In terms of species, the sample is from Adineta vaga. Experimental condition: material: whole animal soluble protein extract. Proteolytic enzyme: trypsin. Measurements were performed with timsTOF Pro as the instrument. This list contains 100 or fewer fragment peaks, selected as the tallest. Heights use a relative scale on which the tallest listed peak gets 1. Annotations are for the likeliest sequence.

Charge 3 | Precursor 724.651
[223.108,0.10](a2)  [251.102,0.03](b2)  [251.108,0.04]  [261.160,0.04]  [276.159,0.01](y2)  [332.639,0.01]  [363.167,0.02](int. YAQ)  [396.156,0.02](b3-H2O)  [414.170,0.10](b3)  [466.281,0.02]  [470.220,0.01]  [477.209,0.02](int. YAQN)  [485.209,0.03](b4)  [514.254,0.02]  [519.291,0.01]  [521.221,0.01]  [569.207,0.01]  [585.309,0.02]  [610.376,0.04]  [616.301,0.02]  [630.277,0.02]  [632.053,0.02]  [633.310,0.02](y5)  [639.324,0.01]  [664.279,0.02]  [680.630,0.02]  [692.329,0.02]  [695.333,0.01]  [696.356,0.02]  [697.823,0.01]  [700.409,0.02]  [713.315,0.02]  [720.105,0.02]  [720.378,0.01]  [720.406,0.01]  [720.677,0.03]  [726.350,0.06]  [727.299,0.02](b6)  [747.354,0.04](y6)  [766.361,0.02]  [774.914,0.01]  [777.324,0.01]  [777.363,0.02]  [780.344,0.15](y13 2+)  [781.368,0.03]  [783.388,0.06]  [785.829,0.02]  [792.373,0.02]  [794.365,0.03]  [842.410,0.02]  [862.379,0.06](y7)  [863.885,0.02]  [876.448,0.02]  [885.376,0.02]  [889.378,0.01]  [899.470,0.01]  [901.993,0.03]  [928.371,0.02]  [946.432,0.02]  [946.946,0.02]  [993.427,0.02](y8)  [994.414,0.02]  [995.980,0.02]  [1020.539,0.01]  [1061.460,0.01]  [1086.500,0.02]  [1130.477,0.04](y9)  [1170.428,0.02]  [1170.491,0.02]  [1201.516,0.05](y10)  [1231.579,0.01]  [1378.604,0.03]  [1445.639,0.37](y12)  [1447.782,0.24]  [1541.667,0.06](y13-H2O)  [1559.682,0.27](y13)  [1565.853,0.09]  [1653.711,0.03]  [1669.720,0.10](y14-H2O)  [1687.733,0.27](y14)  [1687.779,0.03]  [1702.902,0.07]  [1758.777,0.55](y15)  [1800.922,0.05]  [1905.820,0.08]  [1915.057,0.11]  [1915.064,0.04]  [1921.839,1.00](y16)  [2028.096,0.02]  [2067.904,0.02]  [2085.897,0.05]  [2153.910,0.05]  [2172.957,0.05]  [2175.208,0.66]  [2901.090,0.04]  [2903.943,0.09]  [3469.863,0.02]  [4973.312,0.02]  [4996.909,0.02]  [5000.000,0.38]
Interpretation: SYYAQNPFAHMDNDEIEK
Est. probability: 0.99
Explained intensity: 50%
Backbone bonds with an ion: 12 of 17
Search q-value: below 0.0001
Measured neutral mass: 2170.931 Da
Order taken from the database: S1-Y2, P7-F8, D14-I16, E17-K18